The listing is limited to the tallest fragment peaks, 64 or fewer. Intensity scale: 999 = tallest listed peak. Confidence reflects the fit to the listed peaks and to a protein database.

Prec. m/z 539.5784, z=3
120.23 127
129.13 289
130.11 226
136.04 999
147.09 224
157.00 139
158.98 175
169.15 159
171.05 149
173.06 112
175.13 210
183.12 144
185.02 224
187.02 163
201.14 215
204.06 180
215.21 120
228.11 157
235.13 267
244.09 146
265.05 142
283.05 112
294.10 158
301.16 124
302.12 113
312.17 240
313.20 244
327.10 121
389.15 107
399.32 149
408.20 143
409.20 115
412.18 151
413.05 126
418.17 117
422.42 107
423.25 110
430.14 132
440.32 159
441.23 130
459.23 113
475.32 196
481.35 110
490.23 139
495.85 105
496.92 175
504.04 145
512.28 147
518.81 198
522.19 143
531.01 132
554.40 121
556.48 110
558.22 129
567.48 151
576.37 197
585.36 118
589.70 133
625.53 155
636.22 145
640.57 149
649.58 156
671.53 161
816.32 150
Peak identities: y1 +K = 147.09; y2 +G = 204.06; y12++ = 625.53; b2++ +S[+79.9663]C = 136.04; y1-H2O = 129.13; b2-H3PO4 = 173.06; b7-H3PO4++ = 389.15
Peptide: S[+79.9663]CPVLS[+79.9663]QGPTGLLGK [more likely than not] or S[+79.9663]CPVLSQGPT[+79.9663]GLLGK [less likely]
Positional isomers that this scan does not fully resolve.

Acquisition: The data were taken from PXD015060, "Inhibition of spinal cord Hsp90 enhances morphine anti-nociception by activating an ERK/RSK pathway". The biological source of the sample is Mus musculus. Experimental condition: material: spinal cord lysate; extract: SDS-PAGE gel slice, in-gel trypsin digest. Acquisition instrument: Orbitrap Fusion Lumos. Fragment tolerance: 0.5 m/z.